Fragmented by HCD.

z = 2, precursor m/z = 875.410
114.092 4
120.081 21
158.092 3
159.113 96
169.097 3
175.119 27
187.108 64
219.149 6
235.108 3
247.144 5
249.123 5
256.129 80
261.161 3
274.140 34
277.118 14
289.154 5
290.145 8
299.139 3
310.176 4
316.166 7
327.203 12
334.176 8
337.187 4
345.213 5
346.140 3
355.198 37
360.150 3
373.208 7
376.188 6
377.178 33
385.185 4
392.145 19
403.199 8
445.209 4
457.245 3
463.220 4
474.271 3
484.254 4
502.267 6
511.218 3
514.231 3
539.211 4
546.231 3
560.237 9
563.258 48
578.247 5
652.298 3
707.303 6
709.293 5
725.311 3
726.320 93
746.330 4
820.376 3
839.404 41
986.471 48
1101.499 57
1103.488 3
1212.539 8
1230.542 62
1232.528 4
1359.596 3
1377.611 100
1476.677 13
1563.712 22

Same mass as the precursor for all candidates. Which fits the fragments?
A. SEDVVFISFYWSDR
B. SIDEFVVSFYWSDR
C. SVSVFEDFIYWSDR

The answer is C. Matched b and y fragment ions: 5 for A, 5 for B and 15 for C.

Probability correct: 0.99
Peak identities: y10 at 1377.611; a2 at 159.113; y5 at 726.320; b3-H2O at 256.129; b2 at 187.108; y9 at 1230.542; y8 at 1101.499; y7 at 986.471; y4 at 563.258; y6 at 839.404; b4-H2O at 355.198; b3 at 274.140; y3 at 377.178; y1 at 175.119; y12 at 1563.712; imm(F) at 120.081; internal-FED at 392.145; internal-FE at 277.118; y11 at 1476.677; internal-SVF at 334.176; y9-H2O at 1212.539; y2 at 290.145; internal-SVF-H2O at 316.166; b4 at 373.208; internal-VFE at 376.188; internal-VF-CO at 219.149; b5-H2O at 502.267; internal-FE-CO at 249.123; a4 at 345.213; y5-NH3 at 709.293; internal-VF at 247.144; internal-SVFE at 463.220; internal-FEDF at 539.211; b7-H2O at 746.330; internal-FI at 261.161; y3-NH3 at 360.150; y4-NH3 at 546.231; y1-NH3 at 158.092; y10-H2O at 1359.596; b2-H2O at 169.097